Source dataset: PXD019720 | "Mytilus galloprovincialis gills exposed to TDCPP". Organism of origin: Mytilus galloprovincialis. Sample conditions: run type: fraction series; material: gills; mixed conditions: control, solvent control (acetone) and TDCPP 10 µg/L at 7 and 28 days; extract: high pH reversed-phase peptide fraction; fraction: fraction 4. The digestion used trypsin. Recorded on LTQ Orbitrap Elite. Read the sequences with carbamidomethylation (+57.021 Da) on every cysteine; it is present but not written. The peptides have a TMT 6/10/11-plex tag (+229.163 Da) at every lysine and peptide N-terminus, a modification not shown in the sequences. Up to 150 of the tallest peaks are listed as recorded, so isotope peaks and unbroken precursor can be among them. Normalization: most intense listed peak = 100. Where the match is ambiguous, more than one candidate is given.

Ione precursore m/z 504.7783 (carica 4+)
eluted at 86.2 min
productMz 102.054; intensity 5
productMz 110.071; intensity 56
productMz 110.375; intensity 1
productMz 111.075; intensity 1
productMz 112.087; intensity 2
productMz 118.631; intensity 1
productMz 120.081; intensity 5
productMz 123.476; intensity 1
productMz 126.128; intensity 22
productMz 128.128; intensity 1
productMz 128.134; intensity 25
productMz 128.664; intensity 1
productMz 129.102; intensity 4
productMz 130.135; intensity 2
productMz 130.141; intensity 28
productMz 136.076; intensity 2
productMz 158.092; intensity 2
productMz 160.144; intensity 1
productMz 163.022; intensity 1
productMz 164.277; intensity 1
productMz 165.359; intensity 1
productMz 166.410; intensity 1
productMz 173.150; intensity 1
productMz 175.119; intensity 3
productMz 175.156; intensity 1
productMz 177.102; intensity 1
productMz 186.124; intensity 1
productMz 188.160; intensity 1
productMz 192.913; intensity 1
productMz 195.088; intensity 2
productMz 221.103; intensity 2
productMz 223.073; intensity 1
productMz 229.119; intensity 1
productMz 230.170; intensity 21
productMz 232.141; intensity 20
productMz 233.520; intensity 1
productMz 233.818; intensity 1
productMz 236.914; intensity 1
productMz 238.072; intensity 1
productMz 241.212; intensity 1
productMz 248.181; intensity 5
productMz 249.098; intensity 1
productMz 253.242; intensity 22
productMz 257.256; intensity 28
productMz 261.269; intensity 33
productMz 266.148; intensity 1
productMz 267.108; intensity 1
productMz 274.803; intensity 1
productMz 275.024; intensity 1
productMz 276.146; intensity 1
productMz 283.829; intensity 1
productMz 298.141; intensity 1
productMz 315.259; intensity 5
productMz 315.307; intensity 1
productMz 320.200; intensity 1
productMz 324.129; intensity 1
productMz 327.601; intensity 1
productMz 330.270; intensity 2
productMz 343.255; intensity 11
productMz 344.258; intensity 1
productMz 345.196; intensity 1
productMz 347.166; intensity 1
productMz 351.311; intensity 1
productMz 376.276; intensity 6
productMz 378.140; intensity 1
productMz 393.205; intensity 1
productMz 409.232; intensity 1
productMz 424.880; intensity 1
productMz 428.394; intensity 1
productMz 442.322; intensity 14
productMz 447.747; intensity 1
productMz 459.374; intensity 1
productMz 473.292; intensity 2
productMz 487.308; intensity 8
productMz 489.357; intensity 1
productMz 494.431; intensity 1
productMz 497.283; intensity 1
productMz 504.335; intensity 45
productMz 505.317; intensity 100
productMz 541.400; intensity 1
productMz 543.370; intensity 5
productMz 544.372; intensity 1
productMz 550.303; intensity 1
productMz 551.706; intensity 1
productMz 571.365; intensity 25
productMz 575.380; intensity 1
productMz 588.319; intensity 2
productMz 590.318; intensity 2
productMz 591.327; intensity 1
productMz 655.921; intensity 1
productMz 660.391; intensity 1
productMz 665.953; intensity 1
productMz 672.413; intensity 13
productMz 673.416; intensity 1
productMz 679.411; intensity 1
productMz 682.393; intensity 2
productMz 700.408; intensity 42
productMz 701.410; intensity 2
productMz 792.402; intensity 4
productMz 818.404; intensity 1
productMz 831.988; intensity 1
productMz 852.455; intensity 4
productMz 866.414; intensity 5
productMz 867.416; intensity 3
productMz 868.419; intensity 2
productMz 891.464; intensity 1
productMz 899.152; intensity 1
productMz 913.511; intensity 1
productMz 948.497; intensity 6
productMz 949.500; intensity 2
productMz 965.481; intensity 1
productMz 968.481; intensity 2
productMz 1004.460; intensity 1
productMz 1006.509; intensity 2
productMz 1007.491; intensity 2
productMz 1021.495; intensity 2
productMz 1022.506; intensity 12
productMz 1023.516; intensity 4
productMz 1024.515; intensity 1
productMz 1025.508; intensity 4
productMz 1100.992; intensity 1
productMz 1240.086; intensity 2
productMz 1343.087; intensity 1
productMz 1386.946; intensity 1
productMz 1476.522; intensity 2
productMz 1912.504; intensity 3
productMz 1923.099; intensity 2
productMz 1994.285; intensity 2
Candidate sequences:
- IVEEHGVGFDKDGR | near certain
Modifications: only the fixed ones
Molecular formula: C83[13C]8H144N22[15N]2O27
Calculated mass: 2015.0842 Da
Precursor error: -0.0 ppm
Cleavages seen: 10 of 13
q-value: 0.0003
Taxon: Mytilus galloprovincialis
Precursor neutral mass: 2015.084 Da
Annotation:
102.054 → E immonium
110.071 → H immonium
111.075 → H immonium 13C
112.087 → R-NH3 immonium
120.081 → F immonium
126.128 → reporter ion
128.128 → reporter ion
128.134 → reporter ion
130.135 → reporter ion
130.141 → reporter ion
158.092 → y1-NH3
175.119 → y1
195.088 → internal HG
229.119 → internal VE
230.170 → whole tag
232.141 → y2
249.098 → internal EH-H2O
267.108 → internal EH
315.259 → a1
324.129 → internal EHG
343.255 → b1
344.258 → b1 13C
347.166 → y3
442.322 → b2
447.747 → b6²⁺
473.292 → internal DK
497.283 → b7²⁺
543.370 → a3
544.372 → a3 13C
571.365 → b3
588.319 → internal DKD
590.318 → y9²⁺
672.413 → a4
673.416 → a4 13C
682.393 → b4-H2O
700.408 → b4
701.410 → b4 13C
1006.509 → y7-NH3